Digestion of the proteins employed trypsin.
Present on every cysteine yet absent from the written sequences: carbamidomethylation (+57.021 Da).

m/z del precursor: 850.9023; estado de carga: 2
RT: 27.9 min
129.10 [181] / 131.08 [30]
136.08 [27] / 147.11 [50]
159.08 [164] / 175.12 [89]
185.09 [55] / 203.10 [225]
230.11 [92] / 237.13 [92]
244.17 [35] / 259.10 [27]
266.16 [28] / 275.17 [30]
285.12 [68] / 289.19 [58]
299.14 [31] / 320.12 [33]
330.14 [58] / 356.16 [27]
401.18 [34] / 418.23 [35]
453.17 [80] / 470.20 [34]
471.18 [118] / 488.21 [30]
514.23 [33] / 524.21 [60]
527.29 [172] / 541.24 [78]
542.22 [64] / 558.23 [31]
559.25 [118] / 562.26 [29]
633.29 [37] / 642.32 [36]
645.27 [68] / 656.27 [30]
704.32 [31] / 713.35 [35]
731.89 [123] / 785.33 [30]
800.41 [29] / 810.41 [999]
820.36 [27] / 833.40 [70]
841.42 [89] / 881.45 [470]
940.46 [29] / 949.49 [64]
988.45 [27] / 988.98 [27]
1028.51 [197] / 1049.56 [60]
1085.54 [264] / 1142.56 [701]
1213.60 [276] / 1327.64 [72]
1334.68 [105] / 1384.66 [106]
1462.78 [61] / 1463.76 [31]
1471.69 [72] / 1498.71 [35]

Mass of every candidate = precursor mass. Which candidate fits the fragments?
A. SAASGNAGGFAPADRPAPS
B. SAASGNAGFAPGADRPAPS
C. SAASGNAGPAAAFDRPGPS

Candidate A.

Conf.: 99%
Peak labels:
- 810.41: y8
- 1142.56: y12
- 881.45: y9
- 1213.60: y13
- 1085.54: y11
- 203.10: y2
- 1028.51: y10
- 527.29: y5
- 159.08: b2
- 471.18: b6-NH3
- 559.25: b7
- 1384.66: y15
- 230.11: b3
- 541.24: b7-H2O
- 1327.64: y14
- 1471.69: y16
- 542.22: b7-NH3
- 330.14: internal-ASGN
- 185.09: y2-H2O
- 642.32: y6
- 1498.71: b17
- 713.35: y7
- 470.20: b6-H2O
- 299.14: b4-H2O
- 656.27: b9-NH3
- 131.08: a2
- 488.21: b6
- 820.36: b10
- 356.16: b5-H2O
- 988.45: b12
- 259.10: internal-SGN